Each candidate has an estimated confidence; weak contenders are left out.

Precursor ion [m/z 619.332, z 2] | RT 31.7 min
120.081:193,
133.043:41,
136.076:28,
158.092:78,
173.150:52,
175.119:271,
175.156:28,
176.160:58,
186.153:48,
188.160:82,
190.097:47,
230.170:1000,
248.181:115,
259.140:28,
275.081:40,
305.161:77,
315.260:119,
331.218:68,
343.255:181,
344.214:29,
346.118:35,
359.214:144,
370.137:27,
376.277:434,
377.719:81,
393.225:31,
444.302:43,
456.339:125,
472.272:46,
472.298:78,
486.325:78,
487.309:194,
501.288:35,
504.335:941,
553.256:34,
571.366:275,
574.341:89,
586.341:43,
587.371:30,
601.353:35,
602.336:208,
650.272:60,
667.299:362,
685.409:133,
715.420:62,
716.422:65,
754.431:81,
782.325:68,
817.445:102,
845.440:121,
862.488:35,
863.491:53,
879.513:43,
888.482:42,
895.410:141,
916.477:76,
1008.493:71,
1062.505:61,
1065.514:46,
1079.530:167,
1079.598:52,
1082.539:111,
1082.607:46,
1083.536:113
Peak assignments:
m/z 175.119: y1+
m/z 393.225: y3+
m/z 553.256: y4+
m/z 667.299: y5+
m/z 782.325: y6+
m/z 895.410: y7+
m/z 343.255: b1+
m/z 456.339: b2+
m/z 571.366: b3+
m/z 685.409: b4+
m/z 845.440: b5+
m/z 916.477: b6+
m/z 158.092: y1-NH3+
m/z 305.161: y2-NH3+
m/z 650.272: y5-NH3+
m/z 315.260: a1+
m/z 817.445: a5+
m/z 888.482: a6+
m/z 346.118: int(NC[Carbamidomethyl]A)
m/z 120.081: immonium F
m/z 133.043: immonium C(cam)
m/z 230.170: intact tag
Interpretation: [TMT6plex]-LIDNC[Carbamidomethyl]AFR (0.99)
Bonds covered: 7 of 7 | Taxon: Rattus norvegicus | Precursor neutral mass: 1236.649 Da | Order taken from the database: none

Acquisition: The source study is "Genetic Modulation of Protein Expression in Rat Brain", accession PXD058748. Organism: Rattus norvegicus. Sample details: material: whole brain. Proteolysis: trypsin. Fragment spectra were generated by HCD and measured on Orbitrap Fusion.